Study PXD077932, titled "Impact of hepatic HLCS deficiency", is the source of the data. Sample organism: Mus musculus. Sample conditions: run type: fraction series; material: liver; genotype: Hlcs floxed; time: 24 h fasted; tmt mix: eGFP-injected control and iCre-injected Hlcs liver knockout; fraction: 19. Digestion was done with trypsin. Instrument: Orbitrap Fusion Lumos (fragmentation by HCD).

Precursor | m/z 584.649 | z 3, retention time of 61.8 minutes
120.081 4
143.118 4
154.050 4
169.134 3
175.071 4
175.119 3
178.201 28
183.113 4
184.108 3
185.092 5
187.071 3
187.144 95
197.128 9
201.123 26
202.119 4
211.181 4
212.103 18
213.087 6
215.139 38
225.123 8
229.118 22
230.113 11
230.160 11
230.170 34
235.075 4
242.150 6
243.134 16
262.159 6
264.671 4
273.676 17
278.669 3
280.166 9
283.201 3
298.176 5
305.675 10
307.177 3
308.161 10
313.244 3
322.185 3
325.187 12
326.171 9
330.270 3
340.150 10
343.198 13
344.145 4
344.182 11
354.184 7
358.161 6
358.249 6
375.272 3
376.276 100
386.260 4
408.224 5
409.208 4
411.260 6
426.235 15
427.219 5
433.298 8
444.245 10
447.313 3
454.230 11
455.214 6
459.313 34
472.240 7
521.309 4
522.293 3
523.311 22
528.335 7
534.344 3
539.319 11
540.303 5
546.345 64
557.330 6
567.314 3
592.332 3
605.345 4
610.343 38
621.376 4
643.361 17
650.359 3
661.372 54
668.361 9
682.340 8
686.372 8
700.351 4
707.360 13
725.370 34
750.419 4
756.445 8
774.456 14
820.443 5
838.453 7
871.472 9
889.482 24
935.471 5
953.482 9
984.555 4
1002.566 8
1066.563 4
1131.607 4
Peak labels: y1 +K(tmt) 376.28, y2 +M(ox) 523.31, y2 2+ 262.16, y3 +S 610.34, y3 2+ 305.68, y4 +D 725.37, y5 +L 838.45, y6 +D 953.48, y7 +I 1066.56, b2 +TL 215.14, b3 +Q 343.20, b4 +T 444.25, b5 +L 557.33, b6 +E 686.37, y2-CH4SO 459.31, y2-CH4SO 2+ 230.16, y3-CH4SO 546.35, y3-H2O 592.33, y3-CH4SO 2+ 273.68, y4-CH4SO 661.37, y4-H2O 707.36, y4-H2O 2+ 354.18, y5-CH4SO 774.46, y5-H2O 820.44, y6-CH4SO 889.48, y6-H2O 935.47, y7-CH4SO 1002.57, y8-CH4SO 1131.61, b2-H2O 197.13, b3-H2O 325.19, b3-NH3 326.17, b4-H2O 426.24, b4-NH3 427.22, b5-H2O 539.32, b5-NH3 540.30, b6-H2O 668.36, a2 187.14, int ID-CO 201.12, int QT-CO 202.12, int QT-H2O 212.10, int LE-H2O 225.12, int ID 229.12, int QT 230.11, int SM(ox) 235.08, int LQ 242.15, int LE 243.13, int EID-H2O 340.15, int DLD 344.15, int TLE 344.18, int EID 358.16, int QTLE 472.24, tag ion 230.17
Candidate: TLQTLEIDLDSM(ox)K(tmt)
Reliability: 0.99
Close rivals: nothing close
Modified residues: oxidation on M12 and a TMT 6/10/11-plex tag on K13 | Calculated mass: 1750.9226 Da | Explained intensity: 78% | Bond coverage: 11 of 12 | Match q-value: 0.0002 | From protein: Keratin, type I cytoskeletal 18 (Krt18, P05784) | Position in protein: 295-307 | Protein's organism: Mus musculus